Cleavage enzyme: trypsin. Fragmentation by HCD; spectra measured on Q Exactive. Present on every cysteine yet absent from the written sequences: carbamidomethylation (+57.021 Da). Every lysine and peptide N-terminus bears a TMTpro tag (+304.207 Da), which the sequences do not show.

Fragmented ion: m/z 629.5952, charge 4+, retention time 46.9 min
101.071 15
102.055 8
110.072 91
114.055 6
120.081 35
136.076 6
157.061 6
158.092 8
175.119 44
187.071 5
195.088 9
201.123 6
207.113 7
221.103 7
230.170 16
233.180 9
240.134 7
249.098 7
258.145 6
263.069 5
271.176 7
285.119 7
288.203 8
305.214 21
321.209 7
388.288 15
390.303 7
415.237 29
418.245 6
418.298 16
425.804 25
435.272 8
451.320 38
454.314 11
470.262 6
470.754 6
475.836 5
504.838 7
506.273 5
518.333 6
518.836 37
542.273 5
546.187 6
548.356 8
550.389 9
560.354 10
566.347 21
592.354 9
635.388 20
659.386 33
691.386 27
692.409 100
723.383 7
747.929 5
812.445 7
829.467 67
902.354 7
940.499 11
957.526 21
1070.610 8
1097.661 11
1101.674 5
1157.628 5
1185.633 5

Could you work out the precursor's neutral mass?
Subtract 1.00728 from the m/z and multiply the result by 4: 2514.352 Da.

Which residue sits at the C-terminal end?
Arginine, R.

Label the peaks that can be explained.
{"y1": 175.119, "y2": 288.203, "y3": 435.272, "y4": 548.356, "y5": 635.388, "y6": 692.409, "y7": 829.467, "y7(2+)": 415.237, "y8": 957.526, "y9": 1070.610, "y10": 1185.633, "b1": 418.298, "b2(2+)": 425.804, "b3(2+)": 454.314, "b4(2+)": 518.836, "b5(2+)": 592.354, "b7(2+)": 723.383, "y1-17": 158.092, "y2-17": 271.176, "y3-17": 418.245, "y7-17": 812.445, "y8-17": 940.499, "y8-18(2+)": 470.262, "y8-17(2+)": 470.754, "a1": 390.303, "int(GE)": 187.071, "int(HG)": 195.088, "int(SL)": 201.123, "int(GSL-18)": 240.134, "int(GSL)": 258.145, "int(M(+15.99)D)": 263.069, "immonium Q": 101.071, "immonium E": 102.055, "immonium H": 110.072, "immonium F": 120.081, "intact tag": 305.214}

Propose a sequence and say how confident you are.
{"LKGEM(+15.99)M(+15.99)DLQHGSLFLR": "firm, 99%"}

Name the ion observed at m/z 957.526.
The identity of the m/z 957.526 peak is y8: the last 8 residues (QHGSLFLR), charge 1+.

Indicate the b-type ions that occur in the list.
b1, b2, b3, b4, b5 and b7.

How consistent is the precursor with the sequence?
Since the calculated m/z is 629.5969, the error works out to -2.7 ppm.